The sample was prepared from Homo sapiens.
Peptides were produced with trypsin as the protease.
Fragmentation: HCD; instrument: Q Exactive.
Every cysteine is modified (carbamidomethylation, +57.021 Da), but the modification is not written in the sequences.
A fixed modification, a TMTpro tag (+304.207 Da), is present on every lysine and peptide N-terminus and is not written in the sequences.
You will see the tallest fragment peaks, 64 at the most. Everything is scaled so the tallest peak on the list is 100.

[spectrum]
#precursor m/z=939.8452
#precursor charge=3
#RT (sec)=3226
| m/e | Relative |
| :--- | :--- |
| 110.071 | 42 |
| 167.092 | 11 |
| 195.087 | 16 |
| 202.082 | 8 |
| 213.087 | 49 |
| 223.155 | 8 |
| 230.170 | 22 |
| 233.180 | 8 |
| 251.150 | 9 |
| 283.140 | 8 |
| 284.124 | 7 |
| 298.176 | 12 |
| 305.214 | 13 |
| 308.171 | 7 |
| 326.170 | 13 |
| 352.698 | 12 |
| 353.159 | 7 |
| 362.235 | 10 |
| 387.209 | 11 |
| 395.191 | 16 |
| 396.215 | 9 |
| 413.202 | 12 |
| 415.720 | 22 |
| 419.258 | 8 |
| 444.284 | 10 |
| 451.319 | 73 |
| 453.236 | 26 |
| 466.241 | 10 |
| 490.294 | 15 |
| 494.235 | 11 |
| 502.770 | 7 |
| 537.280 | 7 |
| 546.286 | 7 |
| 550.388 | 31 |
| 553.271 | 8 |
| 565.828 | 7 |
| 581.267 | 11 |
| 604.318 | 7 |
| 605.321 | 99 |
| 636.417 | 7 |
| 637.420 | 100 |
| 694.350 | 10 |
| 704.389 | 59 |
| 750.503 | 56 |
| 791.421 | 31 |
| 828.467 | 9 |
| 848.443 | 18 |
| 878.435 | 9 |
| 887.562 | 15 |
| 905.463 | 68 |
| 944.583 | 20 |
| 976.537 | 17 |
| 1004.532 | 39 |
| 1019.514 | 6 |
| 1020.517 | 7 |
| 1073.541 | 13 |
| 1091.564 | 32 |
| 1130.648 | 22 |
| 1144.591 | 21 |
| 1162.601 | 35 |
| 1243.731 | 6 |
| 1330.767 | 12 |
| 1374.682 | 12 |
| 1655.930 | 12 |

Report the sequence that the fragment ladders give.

The precursor has m/z 939.8452 and charge 3+, which gives a neutral mass of 2816.514 Da.

y ladder as read from the C-terminus, with water plus a proton (19.018) as the base:
y1 451.319: +432.301 = K(+304.21)
y2 550.388: +99.069 = V
y3 637.420: +87.032 = S
y4 750.503: +113.083 = L/I
y5 887.562: +137.059 = H
y6 944.583: +57.021 = G
y ion 1130.648: +186.065 = maybe W, or A + D, or E + G; order not shown
y ion 1243.731: +113.083 = L/I
y ion 1330.767: +87.036 = S
y ion 1655.930: +325.163 = unidentified residues
From the final y ion to the full peptide (MH+): 1161.59 = unidentified residues

b ladder (N-terminus first), start = proton (1.007):
b1 362.235: +361.228 = G with the terminal +304.21
b2 419.258: +57.023 = G
b3 490.294: +71.036 = A
b4 605.321: +115.027 = D
b5 704.389: +99.068 = V
b6 791.421: +87.032 = S
b7 848.443: +57.022 = G
b8 905.463: +57.020 = G
b9 1004.532: +99.069 = V
b10 1091.564: +87.032 = S
b11 1162.601: +71.037 = A
b13 1374.682: +212.081 = maybe D + P; order not shown

b 1374.682 plus y 1330.767 differs from the neutral mass plus two protons by 113.08 = L/I

Putting the steps together: GGADVSGGVSA[212.081]LSL[186.065]GHLSVK. This is not a full sequence. Read L as L or I.

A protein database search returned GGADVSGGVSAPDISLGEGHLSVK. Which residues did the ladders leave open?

The gap of 212.081 is PD, calculated 212.080.
The gap of 186.065 is GE, calculated 186.064.
Total: 2816.517 Da calculated, 2816.514 Da from the precursor.

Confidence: 99%
Annotated peaks: immonium H = 110.071, internal GH-CO = 167.092, internal GH = 195.087, internal SGG = 202.082, internal PD = 213.087, internal HL-CO = 223.155, internal HL = 251.150, internal APD = 284.124, cleaved tag = 305.214, internal GHL = 308.171, internal PDI = 326.170, b1 = 362.235, internal PDIS = 413.202, b2 = 419.258, y5++ = 444.284, y1 = 451.319, b3 = 490.294, y2 = 550.388, y8++ = 565.828, b4 = 605.321, y3 = 637.420, b5 = 704.389, y4 = 750.503, b6 = 791.421, y13++ = 828.467, b7 = 848.443, y5 = 887.562, b8 = 905.463, y6 = 944.583, y17-H2O++ = 976.537, b9 = 1004.532, b10 = 1091.564, y8 = 1130.648, b11-H2O = 1144.591, b11 = 1162.601, y9 = 1243.731, y10 = 1330.767, b13 = 1374.682, y13 = 1655.930